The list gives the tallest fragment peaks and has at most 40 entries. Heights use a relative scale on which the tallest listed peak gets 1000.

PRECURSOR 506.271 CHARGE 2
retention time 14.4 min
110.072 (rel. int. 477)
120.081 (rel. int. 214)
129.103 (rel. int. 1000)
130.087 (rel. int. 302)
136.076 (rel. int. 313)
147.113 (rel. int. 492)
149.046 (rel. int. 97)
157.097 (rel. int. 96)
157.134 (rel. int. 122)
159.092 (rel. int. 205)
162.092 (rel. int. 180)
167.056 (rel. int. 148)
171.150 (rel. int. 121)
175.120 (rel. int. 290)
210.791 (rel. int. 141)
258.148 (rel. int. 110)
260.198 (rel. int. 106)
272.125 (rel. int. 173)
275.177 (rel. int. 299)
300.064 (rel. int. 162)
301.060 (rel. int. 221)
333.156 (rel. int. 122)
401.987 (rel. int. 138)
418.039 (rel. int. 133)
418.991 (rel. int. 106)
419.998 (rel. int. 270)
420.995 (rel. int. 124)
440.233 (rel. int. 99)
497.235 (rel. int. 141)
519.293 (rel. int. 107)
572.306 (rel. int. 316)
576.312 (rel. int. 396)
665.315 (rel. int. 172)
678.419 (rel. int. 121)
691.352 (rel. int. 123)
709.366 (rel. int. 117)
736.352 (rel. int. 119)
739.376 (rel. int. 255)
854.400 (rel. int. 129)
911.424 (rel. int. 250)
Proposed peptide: (+26)-IYHPNVDK - 40%
Precursor neutral mass: 1010.527 Da
Annotation: y1 = 147.113 | y5 = 572.306 | y6 = 709.366 | b3 = 440.233 | y1-18 = 129.103 | y1-17 = 130.087 | y6-18 = 691.352 | y7-18 = 854.400 | a2 = 275.177 | imm H = 110.072 | imm Y = 136.076

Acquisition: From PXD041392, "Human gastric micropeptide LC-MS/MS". Source organism: Homo sapiens. Enzyme used for proteolysis: trypsin. MS2 spectra: HCD, acquired on Orbitrap Fusion Lumos.